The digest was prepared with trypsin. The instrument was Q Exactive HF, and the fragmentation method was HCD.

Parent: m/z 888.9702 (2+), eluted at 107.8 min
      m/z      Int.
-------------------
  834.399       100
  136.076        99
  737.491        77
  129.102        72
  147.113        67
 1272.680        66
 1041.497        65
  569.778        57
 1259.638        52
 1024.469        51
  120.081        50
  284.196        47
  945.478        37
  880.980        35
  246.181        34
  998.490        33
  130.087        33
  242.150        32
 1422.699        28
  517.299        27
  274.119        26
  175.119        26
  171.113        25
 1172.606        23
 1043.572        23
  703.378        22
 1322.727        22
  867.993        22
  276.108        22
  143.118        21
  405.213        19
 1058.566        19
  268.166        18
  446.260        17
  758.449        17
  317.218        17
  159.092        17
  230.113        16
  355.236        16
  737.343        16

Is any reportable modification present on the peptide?
No, none.

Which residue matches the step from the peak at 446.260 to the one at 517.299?
The match is alanine (A): gap 71.039, residue mass 71.037.

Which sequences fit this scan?
LGIAYSNLNQWAEAVK, 0.99

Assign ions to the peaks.
m/z 129.102: y1-H2O
m/z 130.087: y1-NH3
m/z 136.076: Y immonium
m/z 143.118: a2
m/z 147.113: y1
m/z 159.092: W immonium
m/z 171.113: b2
m/z 242.150: int(GIA)
m/z 246.181: y2
m/z 284.196: b3
m/z 317.218: y3
m/z 355.236: b4
m/z 405.213: int(GIAY)
m/z 446.260: y4
m/z 517.299: y5
m/z 703.378: y6
m/z 945.478: y8
m/z 1058.566: y9
m/z 1172.606: y10
m/z 1259.638: y11
m/z 1422.699: y12

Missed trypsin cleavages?
No, none.

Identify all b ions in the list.
b2, b3 and b4.